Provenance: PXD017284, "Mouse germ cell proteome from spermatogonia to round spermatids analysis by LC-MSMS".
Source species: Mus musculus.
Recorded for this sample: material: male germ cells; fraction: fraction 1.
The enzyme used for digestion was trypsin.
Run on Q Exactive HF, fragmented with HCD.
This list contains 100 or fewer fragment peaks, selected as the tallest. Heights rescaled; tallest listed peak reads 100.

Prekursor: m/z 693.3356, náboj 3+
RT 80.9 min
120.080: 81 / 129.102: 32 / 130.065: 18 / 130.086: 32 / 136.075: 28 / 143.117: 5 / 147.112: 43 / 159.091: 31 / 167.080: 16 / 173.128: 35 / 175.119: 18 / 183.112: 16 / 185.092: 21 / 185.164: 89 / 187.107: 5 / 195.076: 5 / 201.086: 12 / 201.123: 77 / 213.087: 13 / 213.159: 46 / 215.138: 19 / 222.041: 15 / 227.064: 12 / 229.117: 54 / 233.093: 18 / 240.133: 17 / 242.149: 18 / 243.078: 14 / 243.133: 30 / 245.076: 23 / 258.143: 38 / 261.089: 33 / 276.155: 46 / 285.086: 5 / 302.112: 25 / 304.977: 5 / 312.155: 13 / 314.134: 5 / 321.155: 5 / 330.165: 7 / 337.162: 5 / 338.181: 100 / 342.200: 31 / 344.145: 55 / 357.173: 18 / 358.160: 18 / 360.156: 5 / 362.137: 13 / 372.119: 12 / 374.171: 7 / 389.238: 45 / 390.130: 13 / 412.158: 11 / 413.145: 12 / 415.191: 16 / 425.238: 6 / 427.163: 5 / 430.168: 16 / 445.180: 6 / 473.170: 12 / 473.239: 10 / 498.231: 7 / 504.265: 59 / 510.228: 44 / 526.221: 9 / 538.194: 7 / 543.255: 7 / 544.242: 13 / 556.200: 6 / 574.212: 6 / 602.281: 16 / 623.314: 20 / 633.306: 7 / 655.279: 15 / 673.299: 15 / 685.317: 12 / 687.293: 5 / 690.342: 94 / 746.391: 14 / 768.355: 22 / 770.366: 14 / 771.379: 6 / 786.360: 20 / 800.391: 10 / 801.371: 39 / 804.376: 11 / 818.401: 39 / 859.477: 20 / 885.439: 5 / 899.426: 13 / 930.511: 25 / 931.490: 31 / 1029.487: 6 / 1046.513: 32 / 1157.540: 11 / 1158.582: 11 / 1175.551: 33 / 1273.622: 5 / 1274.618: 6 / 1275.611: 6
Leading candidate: VLEMETTVEDLQWDIEK (confident)
Mods: none
Molecular formula: C91H144N20O33S
Theoretical neutral mass: 2076.9925 Da
Matched intensity: 49%
Protein: E3 ubiquitin-protein ligase BRE1B (Rnf40, Q3U319)
Position in protein: 272-288
Species: Mus musculus
Residues whose order the peaks leave open: V1-L2
Peaks accounted for:
690.342 → y5
185.164 → a2
504.265 → y4
344.145 → internal-VED
213.159 → b2
276.155 → y2
389.238 → y3
147.112 → y1
818.401 → y6
801.371 → y6-NH3
258.143 → y2-H2O
1175.551 → y9
129.102 → y1-H2O
130.086 → y1-NH3
1046.513 → y8
342.200 → b3
931.490 → y7
159.091 → immonium W
786.360 → b7-H2O
357.173 → internal-DLQ
358.160 → internal-EDL
430.168 → internal-QWD
602.281 → b5
362.137 → internal-MET
390.130 → internal-EME
544.242 → internal-WDIE
312.155 → internal-TVE-H2O
685.317 → b6-H2O
372.119 → internal-EME-H2O
804.376 → b7
1157.540 → y9-H2O
800.391 → y6-H2O
473.239 → b4
330.165 → internal-TVE
543.255 → internal-DLQW
374.171 → internal-LEM
1275.611 → y10 13C
1274.618 → y10
1029.487 → y8-NH3
885.439 → b8-H2O
337.162 → y5-NH3^2